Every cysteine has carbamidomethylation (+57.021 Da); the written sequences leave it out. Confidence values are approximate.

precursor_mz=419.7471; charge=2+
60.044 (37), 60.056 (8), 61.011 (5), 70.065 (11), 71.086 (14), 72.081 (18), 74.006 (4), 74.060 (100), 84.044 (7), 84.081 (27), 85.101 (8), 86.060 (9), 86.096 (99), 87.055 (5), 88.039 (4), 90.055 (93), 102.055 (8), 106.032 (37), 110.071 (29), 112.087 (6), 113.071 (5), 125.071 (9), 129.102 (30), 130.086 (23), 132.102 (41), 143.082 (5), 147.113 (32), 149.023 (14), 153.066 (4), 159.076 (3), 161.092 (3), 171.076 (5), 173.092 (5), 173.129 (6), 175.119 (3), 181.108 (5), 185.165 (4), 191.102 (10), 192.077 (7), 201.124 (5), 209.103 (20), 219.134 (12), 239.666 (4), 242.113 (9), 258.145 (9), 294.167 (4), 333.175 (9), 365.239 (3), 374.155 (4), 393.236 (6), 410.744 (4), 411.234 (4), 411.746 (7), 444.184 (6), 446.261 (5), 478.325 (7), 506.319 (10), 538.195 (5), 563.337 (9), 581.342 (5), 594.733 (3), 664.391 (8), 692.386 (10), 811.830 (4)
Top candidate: RHVIGEK, probability 0.98
Calculated mass: 837.4821 Da | Error: -2.9 ppm | Explained intensity: 40% | Cleavages seen: 5 of 6 | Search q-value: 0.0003 | Measured neutral mass: 837.480 Da
Fragment ions: [(86.096, "imm(L/I)"), (147.113, "y1+"), (129.102, "y1-H2O+"), (110.071, "imm(H)"), (84.081, "imm(K-NH3)"), (130.086, "y1-NH3+"), (72.081, "imm(V)"), (692.386, "b6+"), (506.319, "b4+"), (333.175, "y3+"), (563.337, "b5+"), (258.145, "y2-H2O+"), (102.055, "imm(E)"), (664.391, "a6+"), (478.325, "a4+"), (84.044, "imm(E-H2O)"), (393.236, "b3+"), (112.087, "imm(R-NH3)"), (446.261, "y4+"), (294.167, "b2+"), (410.744, "precursor-H2O++"), (411.234, "precursor-NH3++"), (365.239, "a3+")]

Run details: The study sought Arabidopsis apoplastic proteases that cleave bacterial flagellin at the C-terminus of the flg22 epitope. Proteins secreted into submerged culture medium were separated by native two-dimensional electrophoresis, active gel pieces were found with a fluorescence-quenching substrate and identified by in-gel digestion proteomics. Flagellin digests made with medium from wild-type and subtilase mutant plants were compared, and the leaf apoplast proteome was compared with the submerged culture medium proteome. The sample: organism: Arabidopsis thaliana; strain: Columbia; material: leaf apoplastic fluid; genotype: wild type; extract: Lys-C/trypsin digest. Protease for the digest: trypsin. Instrument: Q Exactive; fragmentation: HCD.